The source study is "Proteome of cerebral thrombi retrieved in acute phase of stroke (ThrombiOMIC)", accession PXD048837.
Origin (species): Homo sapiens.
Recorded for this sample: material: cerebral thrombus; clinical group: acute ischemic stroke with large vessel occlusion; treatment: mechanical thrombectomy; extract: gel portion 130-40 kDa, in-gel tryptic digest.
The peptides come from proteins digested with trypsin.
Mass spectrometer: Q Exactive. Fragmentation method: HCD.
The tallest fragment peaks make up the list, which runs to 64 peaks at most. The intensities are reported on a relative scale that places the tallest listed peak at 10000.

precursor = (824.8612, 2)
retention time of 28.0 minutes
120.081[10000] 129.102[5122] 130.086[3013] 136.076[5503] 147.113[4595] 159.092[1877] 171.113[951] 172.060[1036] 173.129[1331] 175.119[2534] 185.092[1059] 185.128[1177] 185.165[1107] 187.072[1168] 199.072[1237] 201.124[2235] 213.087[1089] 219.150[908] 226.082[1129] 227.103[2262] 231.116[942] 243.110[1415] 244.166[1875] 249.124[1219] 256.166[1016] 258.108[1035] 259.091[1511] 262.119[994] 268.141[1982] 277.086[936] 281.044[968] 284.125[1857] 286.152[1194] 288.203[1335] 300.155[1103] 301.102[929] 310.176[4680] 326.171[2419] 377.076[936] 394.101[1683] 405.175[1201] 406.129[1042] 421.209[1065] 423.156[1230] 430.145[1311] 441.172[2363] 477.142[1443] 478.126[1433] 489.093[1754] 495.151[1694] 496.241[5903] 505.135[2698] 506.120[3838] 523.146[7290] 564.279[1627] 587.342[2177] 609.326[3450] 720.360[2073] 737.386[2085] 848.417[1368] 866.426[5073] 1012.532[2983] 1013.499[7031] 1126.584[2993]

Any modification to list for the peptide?
Yes, specifically trioxidation on C3.

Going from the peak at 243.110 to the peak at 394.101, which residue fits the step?
The distance between the peaks is 150.991, which fits the residue mass of cysteine (C) with trioxidation, 150.994.

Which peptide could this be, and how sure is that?
1. QNC[Trioxidation]ELFEQLGEYK 90%

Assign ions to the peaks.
{"y1": 147.113, "y2": 310.176, "y4": 496.241, "y5": 609.326, "y6": 737.386, "y7": 866.426, "y8": 1013.499, "y9": 1126.584, "b2": 243.110, "b3": 394.101, "b4": 523.146, "y1-H2O": 129.102, "y1-NH3": 130.086, "y3-H2O": 421.209, "y6-NH3": 720.360, "y7-H2O": 848.417, "b2-NH3": 226.082, "b3-NH3": 377.076, "b4-H2O": 505.135, "b4-NH3": 506.120, "a4": 495.151, "internal LG": 171.113, "internal GE": 187.072, "internal EQ": 258.108, "internal C[Trioxidation]E": 281.044, "internal LGE": 300.155, "internal FEQ": 405.175, "F immonium": 120.081, "Y immonium": 136.076}

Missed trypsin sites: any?
Zero.

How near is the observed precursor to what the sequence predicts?
The theoretical value, m/z 824.8616, yields a relative error of -0.5 ppm.

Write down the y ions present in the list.
y1, y2, y4, y5, y6, y7, y8 and y9.